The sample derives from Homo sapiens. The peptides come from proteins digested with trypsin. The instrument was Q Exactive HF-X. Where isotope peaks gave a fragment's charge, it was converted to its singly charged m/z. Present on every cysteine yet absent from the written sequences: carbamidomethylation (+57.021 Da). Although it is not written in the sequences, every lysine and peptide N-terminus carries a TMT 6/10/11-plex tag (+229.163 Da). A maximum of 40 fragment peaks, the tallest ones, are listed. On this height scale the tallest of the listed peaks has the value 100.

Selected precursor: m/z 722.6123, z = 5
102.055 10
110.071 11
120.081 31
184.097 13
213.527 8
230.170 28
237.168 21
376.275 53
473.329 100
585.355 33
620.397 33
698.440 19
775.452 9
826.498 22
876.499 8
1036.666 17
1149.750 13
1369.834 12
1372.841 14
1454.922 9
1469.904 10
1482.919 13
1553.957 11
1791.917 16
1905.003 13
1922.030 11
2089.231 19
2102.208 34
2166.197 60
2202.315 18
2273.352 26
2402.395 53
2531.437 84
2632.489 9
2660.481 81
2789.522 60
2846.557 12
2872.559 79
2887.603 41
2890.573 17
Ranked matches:
* EKPKSDKTEEIAEEEETVFPK (0.99)
Modifications: only the fixed ones | Elemental formula: C147[13C]20H271N30[15N]5O51 | Calculated mass: 3608.0211 Da | Intensity explained: 65% | Bonds covered: 12 of 20 | From protein: Nucleolar RNA helicase 2 (DDX21, Q9NR30) | Position in protein: 34-54 | Taxon: Homo sapiens
Interpreted peaks: 102.055 = immonium E | 120.081 = immonium F | 230.170 = cleaved tag | 237.168 = y2^2+ | 376.275 = y1 | 473.329 = y2 | 620.397 = y3 | 1372.841 = b6 | 2089.231 = b10 | 2202.315 = b11 | 2273.352 = b12 | 2402.395 = b13 | 2531.437 = b14 | 2632.489 = a15 | 2660.481 = b15 | 2789.522 = b16 | 2872.559 = b17-18 | 2890.573 = b17